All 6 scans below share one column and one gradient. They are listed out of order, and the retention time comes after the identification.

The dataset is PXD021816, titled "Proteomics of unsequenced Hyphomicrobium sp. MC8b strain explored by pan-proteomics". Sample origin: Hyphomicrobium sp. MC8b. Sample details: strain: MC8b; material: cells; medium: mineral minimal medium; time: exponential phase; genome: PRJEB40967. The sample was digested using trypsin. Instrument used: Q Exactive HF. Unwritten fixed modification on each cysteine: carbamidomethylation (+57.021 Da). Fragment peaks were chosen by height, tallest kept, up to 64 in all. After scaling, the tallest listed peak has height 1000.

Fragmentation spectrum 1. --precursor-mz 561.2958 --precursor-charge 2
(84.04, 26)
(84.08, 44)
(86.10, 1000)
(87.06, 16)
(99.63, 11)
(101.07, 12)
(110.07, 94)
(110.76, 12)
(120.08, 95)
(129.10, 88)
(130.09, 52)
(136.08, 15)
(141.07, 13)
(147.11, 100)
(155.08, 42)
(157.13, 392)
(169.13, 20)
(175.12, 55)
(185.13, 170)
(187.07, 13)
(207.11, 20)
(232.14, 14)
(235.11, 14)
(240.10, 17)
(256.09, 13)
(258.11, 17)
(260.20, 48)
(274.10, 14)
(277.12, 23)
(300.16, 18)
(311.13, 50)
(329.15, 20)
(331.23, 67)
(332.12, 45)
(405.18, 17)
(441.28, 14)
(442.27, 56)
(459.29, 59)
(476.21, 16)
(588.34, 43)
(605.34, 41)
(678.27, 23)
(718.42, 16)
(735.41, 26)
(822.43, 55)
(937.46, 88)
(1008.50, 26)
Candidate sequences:
* LADSFEQALK - confident, 99%
Annotation:
(84.04, 26) = imm(E-H2O)
(84.08, 44) = imm(K-NH3)
(86.10, 1000) = imm(L/I)
(87.06, 16) = ?
(99.63, 11) = ?
(101.07, 12) = imm(Q)
(110.07, 94) = ?
(110.76, 12) = ?
(120.08, 95) = imm(F)
(129.10, 88) = y1-H2O+
(130.09, 52) = y1-NH3+
(136.08, 15) = ?
(141.07, 13) = ?
(147.11, 100) = y1+
(155.08, 42) = ?
(157.13, 392) = a2+
(169.13, 20) = ?
(175.12, 55) = ?
(185.13, 170) = b2+
(187.07, 13) = internal AD
(207.11, 20) = internal SF-CO
(232.14, 14) = ?
(235.11, 14) = internal SF
(240.10, 17) = internal EQ-H2O
(256.09, 13) = internal ADS-H2O
(258.11, 17) = internal EQ
(260.20, 48) = y2+
(274.10, 14) = internal ADS
(277.12, 23) = internal FE
(300.16, 18) = b3+
(311.13, 50) = ?
(329.15, 20) = ?
(331.23, 67) = y3+
(332.12, 45) = ?
(405.18, 17) = internal FEQ
(441.28, 14) = y4-H2O+
(442.27, 56) = y4-NH3+
(459.29, 59) = y4+
(476.21, 16) = internal FEQA
(588.34, 43) = y5+
(605.34, 41) = ?
(678.27, 23) = ?
(718.42, 16) = ?
(735.41, 26) = y6+
(822.43, 55) = y7+
(937.46, 88) = y8+
(1008.50, 26) = y9+
Retention time: 51.7 min

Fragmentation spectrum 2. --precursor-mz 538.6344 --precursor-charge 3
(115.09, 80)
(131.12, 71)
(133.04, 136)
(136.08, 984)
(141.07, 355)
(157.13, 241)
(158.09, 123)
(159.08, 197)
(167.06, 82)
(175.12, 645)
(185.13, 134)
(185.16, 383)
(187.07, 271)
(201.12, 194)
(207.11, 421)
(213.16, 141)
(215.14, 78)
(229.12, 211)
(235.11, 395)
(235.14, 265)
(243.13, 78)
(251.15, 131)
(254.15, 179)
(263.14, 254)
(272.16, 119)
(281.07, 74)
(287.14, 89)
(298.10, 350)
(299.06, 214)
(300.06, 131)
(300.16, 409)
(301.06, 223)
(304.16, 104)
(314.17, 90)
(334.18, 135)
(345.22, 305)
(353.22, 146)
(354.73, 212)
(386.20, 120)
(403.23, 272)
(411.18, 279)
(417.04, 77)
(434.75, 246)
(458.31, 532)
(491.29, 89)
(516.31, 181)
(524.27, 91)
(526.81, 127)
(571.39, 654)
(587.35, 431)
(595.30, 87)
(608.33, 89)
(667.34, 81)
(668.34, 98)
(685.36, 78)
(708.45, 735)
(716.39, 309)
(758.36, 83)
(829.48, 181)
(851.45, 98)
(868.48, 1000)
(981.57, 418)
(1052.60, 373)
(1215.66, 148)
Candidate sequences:
* ADLVYAICHLLGLR - confident, 99%
Annotation:
(115.09, 80) = ?
(131.12, 71) = ?
(133.04, 136) = imm(C(cam))
(136.08, 984) = imm(Y)
(141.07, 355) = ?
(157.13, 241) = internal AI-CO
(158.09, 123) = y1-NH3+
(159.08, 197) = a2+
(167.06, 82) = ?
(175.12, 645) = y1+
(185.13, 134) = internal AI
(185.16, 383) = internal LV-CO
(187.07, 271) = b2+
(201.12, 194) = internal DL-CO
(207.11, 421) = internal YA-CO
(213.16, 141) = internal LV
(215.14, 78) = ?
(229.12, 211) = internal DL
(235.11, 395) = internal YA
(235.14, 265) = internal VY-CO
(243.13, 78) = ?
(251.15, 131) = internal HL
(254.15, 179) = ?
(263.14, 254) = internal VY
(272.16, 119) = a3+
(281.07, 74) = ?
(287.14, 89) = ?
(298.10, 350) = internal CH
(299.06, 214) = ?
(300.06, 131) = ?
(300.16, 409) = b3+
(301.06, 223) = ?
(304.16, 104) = ?
(314.17, 90) = ?
(334.18, 135) = internal VYA
(345.22, 305) = y3+
(353.22, 146) = ?
(354.73, 212) = y6++
(386.20, 120) = ?
(403.23, 272) = ?
(411.18, 279) = internal ICH
(417.04, 77) = ?
(434.75, 246) = y7++
(458.31, 532) = y4+
(491.29, 89) = y8++
(516.31, 181) = ?
(524.27, 91) = internal ICHL
(526.81, 127) = y9++
(571.39, 654) = y5+
(587.35, 431) = ?
(595.30, 87) = ?
(608.33, 89) = y10++
(667.34, 81) = ?
(668.34, 98) = ?
(685.36, 78) = ?
(708.45, 735) = y6+
(716.39, 309) = ?
(758.36, 83) = ?
(829.48, 181) = ?
(851.45, 98) = y7-NH3+
(868.48, 1000) = y7+
(981.57, 418) = y8+
(1052.60, 373) = y9+
(1215.66, 148) = y10+
Retention time: 88.8 min

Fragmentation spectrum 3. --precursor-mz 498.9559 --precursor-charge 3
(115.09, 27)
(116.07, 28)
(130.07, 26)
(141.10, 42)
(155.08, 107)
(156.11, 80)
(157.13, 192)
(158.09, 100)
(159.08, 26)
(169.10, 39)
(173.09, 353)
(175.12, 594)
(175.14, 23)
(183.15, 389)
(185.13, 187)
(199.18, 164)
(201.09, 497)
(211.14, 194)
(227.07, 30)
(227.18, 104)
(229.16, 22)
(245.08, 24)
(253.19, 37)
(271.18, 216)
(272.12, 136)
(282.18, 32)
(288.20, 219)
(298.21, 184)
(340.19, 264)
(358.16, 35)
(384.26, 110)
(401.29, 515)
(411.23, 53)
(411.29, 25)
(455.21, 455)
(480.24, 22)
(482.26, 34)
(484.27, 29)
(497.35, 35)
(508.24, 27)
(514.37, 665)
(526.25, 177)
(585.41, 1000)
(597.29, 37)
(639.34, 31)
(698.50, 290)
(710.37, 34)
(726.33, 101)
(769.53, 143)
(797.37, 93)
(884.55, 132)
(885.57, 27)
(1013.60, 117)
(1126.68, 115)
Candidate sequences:
* AEAPLEDALALLIR - confident, 99%
Annotation:
(115.09, 27) = ?
(116.07, 28) = ?
(130.07, 26) = ?
(141.10, 42) = internal AP-CO
(155.08, 107) = ?
(156.11, 80) = ?
(157.13, 192) = internal AL-CO
(158.09, 100) = y1-NH3+
(159.08, 26) = ?
(169.10, 39) = internal AP
(173.09, 353) = a2+
(175.12, 594) = y1+
(175.14, 23) = ?
(183.15, 389) = internal PL-CO
(185.13, 187) = internal AL
(199.18, 164) = internal LL-CO
(201.09, 497) = b2+
(211.14, 194) = internal PL
(227.07, 30) = internal ED-H2O
(227.18, 104) = internal LL
(229.16, 22) = ?
(245.08, 24) = internal ED
(253.19, 37) = ?
(271.18, 216) = y2-NH3+
(272.12, 136) = b3+
(282.18, 32) = internal APL
(288.20, 219) = y2+
(298.21, 184) = internal LAL
(340.19, 264) = internal PLE
(358.16, 35) = internal LED
(384.26, 110) = y3-NH3+
(401.29, 515) = y3+
(411.23, 53) = ?
(411.29, 25) = ?
(455.21, 455) = internal PLED
(480.24, 22) = ?
(482.26, 34) = b5+
(484.27, 29) = ?
(497.35, 35) = y4-NH3+
(508.24, 27) = ?
(514.37, 665) = y4+
(526.25, 177) = internal PLEDA
(585.41, 1000) = y5+
(597.29, 37) = ?
(639.34, 31) = internal PLEDAL
(698.50, 290) = y6+
(710.37, 34) = ?
(726.33, 101) = b7+
(769.53, 143) = y7+
(797.37, 93) = b8+
(884.55, 132) = y8+
(885.57, 27) = ?
(1013.60, 117) = y9+
(1126.68, 115) = y10+
Retention time: 89.0 min

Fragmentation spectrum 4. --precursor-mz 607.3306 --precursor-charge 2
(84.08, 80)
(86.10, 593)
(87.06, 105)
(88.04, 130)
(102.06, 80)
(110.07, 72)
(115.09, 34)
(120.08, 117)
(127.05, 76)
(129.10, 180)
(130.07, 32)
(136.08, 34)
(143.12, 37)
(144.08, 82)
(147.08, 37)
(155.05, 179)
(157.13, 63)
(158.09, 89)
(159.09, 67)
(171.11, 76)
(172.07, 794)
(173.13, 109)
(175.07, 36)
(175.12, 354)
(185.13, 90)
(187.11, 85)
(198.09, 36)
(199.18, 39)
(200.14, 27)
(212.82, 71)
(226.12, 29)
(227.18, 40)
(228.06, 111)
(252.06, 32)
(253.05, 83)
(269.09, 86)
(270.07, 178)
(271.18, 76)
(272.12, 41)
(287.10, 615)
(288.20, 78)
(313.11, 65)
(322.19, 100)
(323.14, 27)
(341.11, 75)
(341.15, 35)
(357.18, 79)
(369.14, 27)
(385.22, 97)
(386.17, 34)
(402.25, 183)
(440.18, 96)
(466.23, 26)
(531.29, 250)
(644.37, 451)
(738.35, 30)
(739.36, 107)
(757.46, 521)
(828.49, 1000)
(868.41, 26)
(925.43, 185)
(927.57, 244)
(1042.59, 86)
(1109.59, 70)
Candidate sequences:
* NGDVALLENLR - confident, 99%
Annotation:
(84.08, 80) = ?
(86.10, 593) = imm(L/I)
(87.06, 105) = a1+
(88.04, 130) = imm(D)
(102.06, 80) = imm(E)
(110.07, 72) = ?
(115.09, 34) = ?
(120.08, 117) = ?
(127.05, 76) = ?
(129.10, 180) = ?
(130.07, 32) = ?
(136.08, 34) = ?
(143.12, 37) = internal VA-CO
(144.08, 82) = a2+
(147.08, 37) = ?
(155.05, 179) = b2-NH3+
(157.13, 63) = internal AL-CO
(158.09, 89) = y1-NH3+
(159.09, 67) = ?
(171.11, 76) = internal VA
(172.07, 794) = b2+
(173.13, 109) = ?
(175.07, 36) = ?
(175.12, 354) = y1+
(185.13, 90) = internal AL
(187.11, 85) = ?
(198.09, 36) = ?
(199.18, 39) = internal LL-CO
(200.14, 27) = ?
(212.82, 71) = ?
(226.12, 29) = ?
(227.18, 40) = internal LL
(228.06, 111) = ?
(252.06, 32) = ?
(253.05, 83) = ?
(269.09, 86) = b3-H2O+
(270.07, 178) = b3-NH3+
(271.18, 76) = y2-NH3+
(272.12, 41) = internal GDV
(287.10, 615) = b3+
(288.20, 78) = y2+
(313.11, 65) = ?
(322.19, 100) = ?
(323.14, 27) = ?
(341.11, 75) = ?
(341.15, 35) = ?
(357.18, 79) = internal LEN
(369.14, 27) = b4-NH3+
(385.22, 97) = y3-NH3+
(386.17, 34) = b4+
(402.25, 183) = y3+
(440.18, 96) = b5-NH3+
(466.23, 26) = ?
(531.29, 250) = y4+
(644.37, 451) = y5+
(738.35, 30) = ?
(739.36, 107) = ?
(757.46, 521) = y6+
(828.49, 1000) = y7+
(868.41, 26) = ?
(925.43, 185) = ?
(927.57, 244) = y8+
(1042.59, 86) = y9+
(1109.59, 70) = ?
Retention time: 63.6 min

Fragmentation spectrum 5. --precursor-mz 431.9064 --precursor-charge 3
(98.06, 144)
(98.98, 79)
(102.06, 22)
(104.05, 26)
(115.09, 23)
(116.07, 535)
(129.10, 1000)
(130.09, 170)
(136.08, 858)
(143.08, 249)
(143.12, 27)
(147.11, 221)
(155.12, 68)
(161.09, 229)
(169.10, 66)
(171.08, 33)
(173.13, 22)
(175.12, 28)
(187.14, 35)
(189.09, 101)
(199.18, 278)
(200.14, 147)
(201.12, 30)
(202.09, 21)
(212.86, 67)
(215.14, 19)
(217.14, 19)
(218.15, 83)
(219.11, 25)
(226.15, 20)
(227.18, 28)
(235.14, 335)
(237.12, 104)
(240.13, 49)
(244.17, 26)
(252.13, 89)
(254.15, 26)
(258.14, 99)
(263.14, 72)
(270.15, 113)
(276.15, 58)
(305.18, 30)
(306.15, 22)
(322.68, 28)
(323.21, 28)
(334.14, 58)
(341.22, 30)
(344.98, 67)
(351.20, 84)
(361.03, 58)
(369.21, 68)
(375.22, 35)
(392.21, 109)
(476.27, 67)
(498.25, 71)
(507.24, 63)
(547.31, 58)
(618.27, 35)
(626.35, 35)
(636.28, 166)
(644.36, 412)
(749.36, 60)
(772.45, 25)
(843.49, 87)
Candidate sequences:
* STYVAKPATVEK - confident, 99%
Annotation:
(98.06, 144) = ?
(98.98, 79) = ?
(102.06, 22) = imm(E)
(104.05, 26) = ?
(115.09, 23) = ?
(116.07, 535) = ?
(129.10, 1000) = y1-H2O+
(130.09, 170) = y1-NH3+
(136.08, 858) = imm(Y)
(143.08, 249) = ?
(143.12, 27) = ?
(147.11, 221) = y1+
(155.12, 68) = ?
(161.09, 229) = a2+
(169.10, 66) = ?
(171.08, 33) = b2-H2O+
(173.13, 22) = ?
(175.12, 28) = ?
(187.14, 35) = ?
(189.09, 101) = b2+
(199.18, 278) = ?
(200.14, 147) = ?
(201.12, 30) = ?
(202.09, 21) = ?
(212.86, 67) = ?
(215.14, 19) = ?
(217.14, 19) = ?
(218.15, 83) = ?
(219.11, 25) = ?
(226.15, 20) = ?
(227.18, 28) = ?
(235.14, 335) = ?
(237.12, 104) = ?
(240.13, 49) = ?
(244.17, 26) = ?
(252.13, 89) = internal PAT-H2O
(254.15, 26) = ?
(258.14, 99) = y2-H2O+
(263.14, 72) = ?
(270.15, 113) = internal PAT
(276.15, 58) = y2+
(305.18, 30) = ?
(306.15, 22) = ?
(322.68, 28) = y6++
(323.21, 28) = ?
(334.14, 58) = b3-H2O+
(341.22, 30) = ?
(344.98, 67) = ?
(351.20, 84) = ?
(361.03, 58) = ?
(369.21, 68) = y10+++
(375.22, 35) = y3+
(392.21, 109) = ?
(476.27, 67) = y4+
(498.25, 71) = internal PATVE
(507.24, 63) = ?
(547.31, 58) = y5+
(618.27, 35) = ?
(626.35, 35) = y6-H2O+
(636.28, 166) = ?
(644.36, 412) = y6+
(749.36, 60) = ?
(772.45, 25) = y7+
(843.49, 87) = y8+
Apparently also in the isolation window: LLEDSSAK, charge 2, m/z 431.73; its peaks: 218.15 [y2+], 227.18 [b2+], 305.18 [y3+], 392.21 [y4+], 507.24 [y5+], 636.28 [y6+]
Retention time: 15.4 min

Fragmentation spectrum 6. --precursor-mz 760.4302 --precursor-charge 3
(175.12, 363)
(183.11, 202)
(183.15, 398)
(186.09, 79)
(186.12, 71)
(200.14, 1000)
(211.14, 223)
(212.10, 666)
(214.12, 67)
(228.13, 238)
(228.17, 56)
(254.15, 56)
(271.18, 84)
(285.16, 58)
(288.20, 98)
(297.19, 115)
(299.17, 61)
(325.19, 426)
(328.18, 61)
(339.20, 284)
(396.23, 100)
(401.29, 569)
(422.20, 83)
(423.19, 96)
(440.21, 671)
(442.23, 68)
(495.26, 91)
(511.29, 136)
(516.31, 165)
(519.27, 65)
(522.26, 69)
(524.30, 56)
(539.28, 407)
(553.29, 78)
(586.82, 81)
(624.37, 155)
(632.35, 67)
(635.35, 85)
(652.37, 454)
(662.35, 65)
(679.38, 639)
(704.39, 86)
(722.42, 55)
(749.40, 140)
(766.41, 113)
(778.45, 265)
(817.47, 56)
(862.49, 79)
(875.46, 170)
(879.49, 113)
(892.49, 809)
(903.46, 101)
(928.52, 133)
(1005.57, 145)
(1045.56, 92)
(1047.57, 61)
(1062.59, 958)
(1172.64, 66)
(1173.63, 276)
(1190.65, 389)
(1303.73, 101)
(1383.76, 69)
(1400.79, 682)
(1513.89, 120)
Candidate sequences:
* NIPNIDVLPIQGINVYDILR - confident, 99%
Annotation:
(175.12, 363) = y1+
(183.11, 202) = ?
(183.15, 398) = internal IP-CO
(186.09, 79) = internal QG
(186.12, 71) = internal NV-CO
(200.14, 1000) = a2+
(211.14, 223) = internal IP
(212.10, 666) = internal PN
(214.12, 67) = internal NV
(228.13, 238) = b2+
(228.17, 56) = ?
(254.15, 56) = ?
(271.18, 84) = y2-NH3+
(285.16, 58) = internal GIN
(288.20, 98) = y2+
(297.19, 115) = a3+
(299.17, 61) = internal IQG
(325.19, 426) = b3+
(328.18, 61) = internal IDV
(339.20, 284) = internal PIQ
(396.23, 100) = ?
(401.29, 569) = y3+
(422.20, 83) = b4-NH3+
(423.19, 96) = ?
(440.21, 671) = internal PNID
(442.23, 68) = internal NIDV
(495.26, 91) = ?
(511.29, 136) = ?
(516.31, 165) = y4+
(519.27, 65) = ?
(522.26, 69) = ?
(524.30, 56) = ?
(539.28, 407) = internal PNIDV
(553.29, 78) = ?
(586.82, 81) = y10-H2O++
(624.37, 155) = ?
(632.35, 67) = ?
(635.35, 85) = ?
(652.37, 454) = y11++
(662.35, 65) = y5-NH3+
(679.38, 639) = y5+
(704.39, 86) = ?
(722.42, 55) = ?
(749.40, 140) = ?
(766.41, 113) = b7+
(778.45, 265) = y6+
(817.47, 56) = ?
(862.49, 79) = ?
(875.46, 170) = y7-NH3+
(879.49, 113) = b8+
(892.49, 809) = y7+
(903.46, 101) = ?
(928.52, 133) = ?
(1005.57, 145) = y8+
(1045.56, 92) = y9-NH3+
(1047.57, 61) = ?
(1062.59, 958) = y9+
(1172.64, 66) = y10-H2O+
(1173.63, 276) = y10-NH3+
(1190.65, 389) = y10+
(1303.73, 101) = y11+
(1383.76, 69) = y12-NH3+
(1400.79, 682) = y12+
(1513.89, 120) = ?
Retention time: 88.9 min